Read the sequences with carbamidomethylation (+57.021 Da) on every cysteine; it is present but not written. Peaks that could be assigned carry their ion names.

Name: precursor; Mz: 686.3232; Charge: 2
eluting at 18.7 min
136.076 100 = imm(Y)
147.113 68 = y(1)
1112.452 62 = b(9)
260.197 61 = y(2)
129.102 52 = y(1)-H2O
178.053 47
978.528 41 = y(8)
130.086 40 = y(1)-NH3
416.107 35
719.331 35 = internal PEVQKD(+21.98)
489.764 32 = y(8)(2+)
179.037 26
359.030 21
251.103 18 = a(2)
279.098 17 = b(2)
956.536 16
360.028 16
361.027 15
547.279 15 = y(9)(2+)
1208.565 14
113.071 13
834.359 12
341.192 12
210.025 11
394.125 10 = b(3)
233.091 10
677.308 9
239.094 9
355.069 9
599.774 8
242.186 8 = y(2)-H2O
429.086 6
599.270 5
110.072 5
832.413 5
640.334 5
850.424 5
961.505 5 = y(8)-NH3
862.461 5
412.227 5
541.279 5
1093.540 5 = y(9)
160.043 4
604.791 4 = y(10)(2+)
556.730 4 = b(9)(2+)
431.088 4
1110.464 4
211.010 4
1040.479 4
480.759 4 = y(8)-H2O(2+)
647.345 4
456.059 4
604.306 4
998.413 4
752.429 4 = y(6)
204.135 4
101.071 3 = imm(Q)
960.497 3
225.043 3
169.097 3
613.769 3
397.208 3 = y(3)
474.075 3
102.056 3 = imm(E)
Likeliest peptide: YDDPEVQKDIK plus a sodium ion in place of a proton (+21.982 Da), site not determined
Probability: 0.90
Protein match: Stress-70 protein, mitochondrial (HSPA9, P38646)
Protein positions: 128-138
Observed mass: 1370.632 Da

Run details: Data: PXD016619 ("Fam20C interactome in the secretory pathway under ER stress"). organism=Homo sapiens. Recorded for this sample: strain: HepG2; material: cells; genotype: FLAG-tagged Fam20C overexpression; extract: anti-FLAG immunoprecipitation, in-gel digest. Proteolysis: trypsin. The measurements used Q Exactive as the mass spectrometer and HCD for fragmentation.